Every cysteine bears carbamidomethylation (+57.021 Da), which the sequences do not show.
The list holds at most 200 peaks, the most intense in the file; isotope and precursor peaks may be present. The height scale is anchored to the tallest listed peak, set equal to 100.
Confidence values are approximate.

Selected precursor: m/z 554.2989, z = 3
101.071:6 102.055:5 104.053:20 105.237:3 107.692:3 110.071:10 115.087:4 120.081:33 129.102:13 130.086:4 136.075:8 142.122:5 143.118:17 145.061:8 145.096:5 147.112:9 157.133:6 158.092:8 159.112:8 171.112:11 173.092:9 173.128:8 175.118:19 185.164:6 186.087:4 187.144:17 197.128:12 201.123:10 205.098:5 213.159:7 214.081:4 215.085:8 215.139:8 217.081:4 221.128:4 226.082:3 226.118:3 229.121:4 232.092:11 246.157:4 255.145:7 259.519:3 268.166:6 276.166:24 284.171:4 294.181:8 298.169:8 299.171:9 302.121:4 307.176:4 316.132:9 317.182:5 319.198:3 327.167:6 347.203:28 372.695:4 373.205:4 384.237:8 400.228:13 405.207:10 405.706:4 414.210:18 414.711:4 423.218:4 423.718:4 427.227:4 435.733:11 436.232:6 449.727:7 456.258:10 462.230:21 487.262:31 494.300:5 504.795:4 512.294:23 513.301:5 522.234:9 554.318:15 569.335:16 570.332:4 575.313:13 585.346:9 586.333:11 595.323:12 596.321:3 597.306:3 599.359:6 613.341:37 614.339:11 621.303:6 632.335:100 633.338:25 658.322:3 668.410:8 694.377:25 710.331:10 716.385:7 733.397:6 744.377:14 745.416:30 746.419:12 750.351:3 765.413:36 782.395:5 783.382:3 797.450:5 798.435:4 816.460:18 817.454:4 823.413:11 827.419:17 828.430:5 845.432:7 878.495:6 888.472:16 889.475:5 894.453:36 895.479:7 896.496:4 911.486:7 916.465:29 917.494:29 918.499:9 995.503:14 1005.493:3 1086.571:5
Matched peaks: [(175.118, "y1"), (246.157, "y2"), (347.203, "y3"), (462.230, "y4"), (575.313, "y5"), (632.335, "y6"), (745.416, "y7"), (816.460, "y8"), (917.494, "y9"), (384.237, "b4"), (512.294, "b5"), (613.341, "b6"), (307.176, "b6^2"), (744.377, "b7"), (372.695, "b7^2"), (845.432, "b8"), (423.218, "b8^2"), (916.465, "b9"), (1086.571, "b11"), (158.092, "y1-NH3"), (798.435, "y8-H2O"), (595.323, "b6-H2O"), (298.169, "b6-H2O^2"), (827.419, "b8-H2O"), (414.210, "b8-H2O^2"), (449.727, "b9-H2O^2"), (585.346, "a6"), (716.385, "a7"), (888.472, "a9"), (143.118, "GL-CO internal"), (145.096, "TA-CO internal"), (171.112, "GL internal"), (173.092, "TA internal"), (217.081, "DT internal"), (299.171, "GLQ internal"), (101.071, "Q immonium"), (104.053, "M immonium"), (414.711, "b8-H2O^2 iso1"), (423.718, "b8^2 iso1"), (513.301, "b5 iso1"), (614.339, "b6 iso1"), (633.338, "y6 iso1"), (746.419, "y7 iso1"), (828.430, "b8-H2O iso1"), (889.475, "a9 iso1"), (918.499, "y9 iso1")]
ID: RGGLQTMTALGIDTAR
Probability correct: 99%
PTMs: none | Error: +1.3 ppm | Cleavages seen: 12 of 15 | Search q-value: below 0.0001 | Organism: Mus musculus | Observed mass: 1659.875 Da
Probable co-eluting peptide: ITALDEFATK/2 at m/z 554.80, with y1 147.112, b2 215.139, y3 319.198, y6 710.331, y7 823.413, y8 894.453, y9 995.503

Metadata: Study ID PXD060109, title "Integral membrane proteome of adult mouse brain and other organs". The sample was prepared from Mus musculus. Recorded for this sample: genotype: wild type; material: bladder; extract: integral membrane fraction (carbonate-extracted); time: adult. The proteins had been digested by trypsin.